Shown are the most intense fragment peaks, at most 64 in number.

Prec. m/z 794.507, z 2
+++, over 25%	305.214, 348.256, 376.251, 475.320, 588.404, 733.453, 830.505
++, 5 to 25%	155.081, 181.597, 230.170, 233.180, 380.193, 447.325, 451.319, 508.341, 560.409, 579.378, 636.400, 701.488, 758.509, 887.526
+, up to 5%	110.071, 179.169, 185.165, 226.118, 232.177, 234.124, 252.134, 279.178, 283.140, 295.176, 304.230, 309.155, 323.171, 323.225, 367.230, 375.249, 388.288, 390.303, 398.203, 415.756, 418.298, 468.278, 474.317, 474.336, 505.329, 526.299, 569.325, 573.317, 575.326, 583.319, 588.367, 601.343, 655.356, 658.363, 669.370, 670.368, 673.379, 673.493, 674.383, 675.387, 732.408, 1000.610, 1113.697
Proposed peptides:
#1 [+304.2071]-AVLLGPPGAGK[+304.2071] [near certain]
Formula: C61[13C]14H128N14[15N]4O18; Theoretical neutral mass: 1587.0005 Da; Bonds covered: 10 of 10; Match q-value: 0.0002; Source protein: Adenylate kinase 2, mitochondrial (Ak2, Q9WTP6); Residues: 18-28; Taxon: Mus musculus; Order not shown by the fragments: none
Fragment assignments: 155.081 -> internal-GP, 226.118 -> internal-PGA, 252.134 -> internal-GPP, 283.140 -> internal-PGAG, 305.214 -> tag ion, 309.155 -> internal-GPPG, 323.171 -> internal-PPGA, 348.256 -> a1+, 367.230 -> y5++, 376.251 -> b1+, 380.193 -> internal-PPGAG, 415.756 -> y6++, 447.325 -> a2+, 451.319 -> y1+, 475.320 -> b2+, 508.341 -> y2+, 560.409 -> a3+, 579.378 -> y3+, 588.404 -> b3+, 636.400 -> y4+, 673.493 -> a4+, 701.488 -> b4+, 733.453 -> y5+, 758.509 -> b5+, 830.505 -> y6+, 887.526 -> y7+, 1000.610 -> y8+, 1113.697 -> y9+

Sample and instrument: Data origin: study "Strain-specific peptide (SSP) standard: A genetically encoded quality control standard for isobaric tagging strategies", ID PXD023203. Material from Mus musculus was analysed. Digestion was done with trypsin. Instrument and fragmentation method: Orbitrap Eclipse, HCD.